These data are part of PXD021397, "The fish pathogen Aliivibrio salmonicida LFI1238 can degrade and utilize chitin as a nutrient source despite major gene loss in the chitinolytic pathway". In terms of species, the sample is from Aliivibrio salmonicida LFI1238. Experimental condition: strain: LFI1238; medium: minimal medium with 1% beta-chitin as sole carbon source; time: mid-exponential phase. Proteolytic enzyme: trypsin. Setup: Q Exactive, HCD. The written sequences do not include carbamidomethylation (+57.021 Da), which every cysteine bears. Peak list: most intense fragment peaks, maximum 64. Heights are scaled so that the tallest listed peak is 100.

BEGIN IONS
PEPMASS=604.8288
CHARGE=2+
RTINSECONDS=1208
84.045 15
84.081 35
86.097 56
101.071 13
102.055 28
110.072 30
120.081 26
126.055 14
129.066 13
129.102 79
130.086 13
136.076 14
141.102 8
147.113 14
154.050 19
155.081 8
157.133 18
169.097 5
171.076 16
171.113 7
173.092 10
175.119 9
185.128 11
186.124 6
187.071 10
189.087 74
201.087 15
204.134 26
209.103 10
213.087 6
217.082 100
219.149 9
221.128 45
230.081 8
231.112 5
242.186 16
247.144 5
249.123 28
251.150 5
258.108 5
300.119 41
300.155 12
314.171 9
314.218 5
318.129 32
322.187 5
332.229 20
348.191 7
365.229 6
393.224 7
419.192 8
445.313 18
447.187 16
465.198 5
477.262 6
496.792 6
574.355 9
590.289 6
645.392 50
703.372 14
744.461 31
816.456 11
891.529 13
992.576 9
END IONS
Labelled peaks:
84.045,Imm-E-H2O
84.081,Imm-K-NH3
86.097,Imm-L/I
102.055,Imm-E
120.081,Imm-F
129.102,y1-H2O
130.086,y1-NH3
147.113,y1
171.113,int(VA)
173.092,int(AE-CO)
186.124,y2-H2O
189.087,a2
201.087,int(AE)
204.134,y2
217.082,b2
219.149,int(FV-CO)
221.128,int(TF-CO)
231.112,int(TF-H2O)
242.186,int(LK)
247.144,int(FV)
249.123,int(TF)
300.119,b3-H2O
300.155,int(VAE)
314.171,int(AEL)
314.218,y3-H2O
318.129,b3
332.229,y3
348.191,int(TFV)
445.313,y4
447.187,b4-H2O
465.198,b4
496.792,y9^2+
574.355,y5
645.392,y6
744.461,y7
891.529,y8
992.576,y9
Assignment: SETFVAELKGK (very high, 99%)
Molecular formula: C54H89N13O18 | Calculated mass: 1207.6449 Da | Mass error: -1.5 ppm | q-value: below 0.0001 | Species: Aliivibrio salmonicida | Order taken from the database: S1-E2